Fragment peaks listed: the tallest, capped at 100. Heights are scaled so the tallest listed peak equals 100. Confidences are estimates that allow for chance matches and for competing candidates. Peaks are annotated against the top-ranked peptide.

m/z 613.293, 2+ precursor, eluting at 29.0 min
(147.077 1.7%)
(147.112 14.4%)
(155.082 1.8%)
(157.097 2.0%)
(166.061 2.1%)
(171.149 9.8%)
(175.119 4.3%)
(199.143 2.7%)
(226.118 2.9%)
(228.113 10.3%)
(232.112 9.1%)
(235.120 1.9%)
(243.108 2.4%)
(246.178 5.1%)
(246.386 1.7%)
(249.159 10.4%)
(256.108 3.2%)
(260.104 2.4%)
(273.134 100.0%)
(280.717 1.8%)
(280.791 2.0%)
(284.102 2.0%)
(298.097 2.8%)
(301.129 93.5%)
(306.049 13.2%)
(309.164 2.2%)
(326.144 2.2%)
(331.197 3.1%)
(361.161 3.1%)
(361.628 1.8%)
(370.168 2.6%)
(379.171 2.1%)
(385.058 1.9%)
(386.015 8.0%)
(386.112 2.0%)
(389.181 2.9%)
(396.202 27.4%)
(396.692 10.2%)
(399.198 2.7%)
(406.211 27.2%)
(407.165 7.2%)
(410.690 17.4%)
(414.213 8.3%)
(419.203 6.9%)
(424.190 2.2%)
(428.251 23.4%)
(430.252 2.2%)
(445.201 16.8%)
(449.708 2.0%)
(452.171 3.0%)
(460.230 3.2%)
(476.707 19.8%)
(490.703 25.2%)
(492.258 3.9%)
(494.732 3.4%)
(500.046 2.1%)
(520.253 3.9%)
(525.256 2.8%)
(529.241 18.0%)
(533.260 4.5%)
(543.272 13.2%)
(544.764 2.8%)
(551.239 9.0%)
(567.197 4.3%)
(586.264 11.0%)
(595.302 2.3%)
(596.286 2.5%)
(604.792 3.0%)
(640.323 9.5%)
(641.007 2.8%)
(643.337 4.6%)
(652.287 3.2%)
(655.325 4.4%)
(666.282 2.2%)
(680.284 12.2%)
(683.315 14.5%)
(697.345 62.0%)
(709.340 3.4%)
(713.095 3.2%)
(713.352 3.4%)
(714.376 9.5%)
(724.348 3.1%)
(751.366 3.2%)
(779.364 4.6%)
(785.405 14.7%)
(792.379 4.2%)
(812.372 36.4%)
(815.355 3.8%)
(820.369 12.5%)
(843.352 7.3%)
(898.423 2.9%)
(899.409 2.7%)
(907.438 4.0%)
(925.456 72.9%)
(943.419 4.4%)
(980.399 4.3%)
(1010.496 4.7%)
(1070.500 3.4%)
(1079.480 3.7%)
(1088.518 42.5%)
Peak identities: 147.112 is y1 | 246.178 is y2 | 406.211 is y3 | 543.272 is y4 | 640.323 is y5 | 697.345 is y6 | 812.372 is y7 | 925.456 is y8 | 1088.518 is y9 | 544.764 is y9++ | 301.129 is b2 | 414.213 is b3 | 529.241 is b4 | 586.264 is b5 | 683.315 is b6 | 820.369 is b7 | 410.690 is b7++ | 980.399 is b8 | 490.703 is b8++ | 1079.480 is b9 | 389.181 is y3-NH3 | 525.256 is y4-H2O | 907.438 is y8-H2O | 1070.500 is y9-H2O | 396.202 is b3-H2O | 273.134 is a2 | 792.379 is a7 | 155.082 is internal GP | 232.112 is internal C(cam)V-CO | 235.120 is internal PH | 260.104 is internal C(cam)V | 298.097 is internal HC(cam) | 407.165 is internal DGPH | 452.171 is internal GPHC(cam)
ID: HYIDGPHC(cam)VK 99%
Molecular formula: C54H80N16O15S; Theoretical neutral mass: 1224.5710 Da; Source protein: Epidermal growth factor receptor (EGFR, P00533); Residues: 584-593; Taxon: Homo sapiens; Order not fixed by the main ion series: none

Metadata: The sample material stems from Homo sapiens. Tandem mass spectra were obtained by HCD.